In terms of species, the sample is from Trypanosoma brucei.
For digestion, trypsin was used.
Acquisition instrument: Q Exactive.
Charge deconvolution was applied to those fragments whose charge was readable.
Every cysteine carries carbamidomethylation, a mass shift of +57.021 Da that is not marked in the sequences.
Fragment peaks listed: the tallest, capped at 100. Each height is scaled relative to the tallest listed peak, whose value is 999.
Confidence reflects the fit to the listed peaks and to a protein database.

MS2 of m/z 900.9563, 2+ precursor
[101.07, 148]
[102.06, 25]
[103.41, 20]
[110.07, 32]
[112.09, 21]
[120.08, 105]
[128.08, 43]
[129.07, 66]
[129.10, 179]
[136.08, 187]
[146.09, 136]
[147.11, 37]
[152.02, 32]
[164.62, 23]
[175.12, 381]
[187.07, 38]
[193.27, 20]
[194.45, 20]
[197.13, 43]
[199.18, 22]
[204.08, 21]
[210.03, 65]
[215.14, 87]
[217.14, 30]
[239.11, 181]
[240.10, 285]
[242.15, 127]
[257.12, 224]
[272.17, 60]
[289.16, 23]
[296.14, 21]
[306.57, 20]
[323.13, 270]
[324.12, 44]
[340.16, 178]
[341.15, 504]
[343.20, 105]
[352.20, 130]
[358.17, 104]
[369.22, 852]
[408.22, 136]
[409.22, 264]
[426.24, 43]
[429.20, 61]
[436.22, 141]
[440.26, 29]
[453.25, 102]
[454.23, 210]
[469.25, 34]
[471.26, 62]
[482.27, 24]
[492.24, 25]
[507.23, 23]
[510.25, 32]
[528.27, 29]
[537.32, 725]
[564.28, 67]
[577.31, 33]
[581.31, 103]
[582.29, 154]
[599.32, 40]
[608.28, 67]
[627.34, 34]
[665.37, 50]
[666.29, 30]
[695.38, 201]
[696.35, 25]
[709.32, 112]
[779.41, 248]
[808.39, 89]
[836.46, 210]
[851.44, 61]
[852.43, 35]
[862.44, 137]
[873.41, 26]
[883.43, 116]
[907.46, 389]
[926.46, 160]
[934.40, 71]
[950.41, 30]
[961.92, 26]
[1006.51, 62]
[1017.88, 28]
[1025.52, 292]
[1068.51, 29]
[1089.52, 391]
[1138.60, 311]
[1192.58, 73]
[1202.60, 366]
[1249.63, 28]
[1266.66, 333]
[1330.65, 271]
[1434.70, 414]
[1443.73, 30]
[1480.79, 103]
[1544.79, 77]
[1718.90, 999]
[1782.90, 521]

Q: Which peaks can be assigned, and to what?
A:
  101.07 a(1)
  112.09 immonium R-NH3
  136.08 immonium Y
  175.12 y(1)
  197.13 int. TL-H2O
  215.14 int. TL
  239.11 b(2)-H2O
  240.10 b(2)-NH3
  242.15 int. LQ
  257.12 b(2)
  272.17 y(2)
  340.16 b(3)-H2O
  341.15 b(3)-NH3
  343.20 int. QTL
  352.20 y(3)-NH3
  358.17 b(3)
  369.22 y(3)
  440.26 y(4)
  453.25 b(4)-H2O
  454.23 b(4)-NH3
  471.26 b(4)
  537.32 y(5)
  581.31 b(5)-H2O
  582.29 b(5)-NH3
  599.32 b(5)
  665.37 y(6)
  695.38 b(6)-NH3
  779.41 y(7)
  926.46 y(8)
  1025.52 y(9)-CH4SO
  1089.52 y(9)
  1138.60 y(10)-CH4SO
  1202.60 y(10)
  1266.66 y(11)-CH4SO
  1330.65 y(11)
  1443.73 y(12)
  1480.79 y(13)-CH4SO
  1544.79 y(13)

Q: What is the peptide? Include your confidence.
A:
1. QQTLQLYM(+15.99)NQPAPPR - confident

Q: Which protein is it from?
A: Nodulin-like domain-containing protein (Tb03.26J7.160, Q580N1), residues 223 to 237; the same sequence is also encoded elsewhere (other genes: 4).